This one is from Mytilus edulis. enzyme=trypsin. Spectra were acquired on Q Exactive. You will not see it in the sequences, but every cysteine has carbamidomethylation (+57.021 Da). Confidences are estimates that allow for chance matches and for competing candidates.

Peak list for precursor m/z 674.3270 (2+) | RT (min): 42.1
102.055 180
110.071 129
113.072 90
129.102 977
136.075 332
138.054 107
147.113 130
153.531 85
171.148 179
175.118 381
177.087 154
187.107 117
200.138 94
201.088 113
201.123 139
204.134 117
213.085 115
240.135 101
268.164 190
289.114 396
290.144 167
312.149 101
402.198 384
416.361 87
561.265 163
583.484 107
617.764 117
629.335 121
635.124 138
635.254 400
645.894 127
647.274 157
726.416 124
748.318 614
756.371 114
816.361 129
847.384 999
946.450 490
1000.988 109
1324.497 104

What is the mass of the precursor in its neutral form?
1346.639 Da, which is the difference m/z − 1.00728 multiplied by 2.

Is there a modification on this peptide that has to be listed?
No modifications to list.

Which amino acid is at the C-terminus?
R, arginine.

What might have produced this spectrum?
SSNLVVTGGQDDR
Assignment confidence: confident, 99%

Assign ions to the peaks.
847.384: y8+
748.318: y7+
946.450: y9+
289.114: b3+
402.198: b4+
175.118: y1+
290.144: y2+
647.274: y6+
201.123: internal VT

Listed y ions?
y1, y2, y6, y7, y8 and y9.

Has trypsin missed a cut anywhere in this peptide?
Missed sites: 0.

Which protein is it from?
Angio-associated migratory cell protein (MEDL_61565, A0A8S3UW90), residues 82 to 94 (not unique: other genes encoding it, 1).

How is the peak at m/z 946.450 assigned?
Identity of m/z 946.450: y9+ - the last 9 residues (VVTGGQDDR), charge 1+.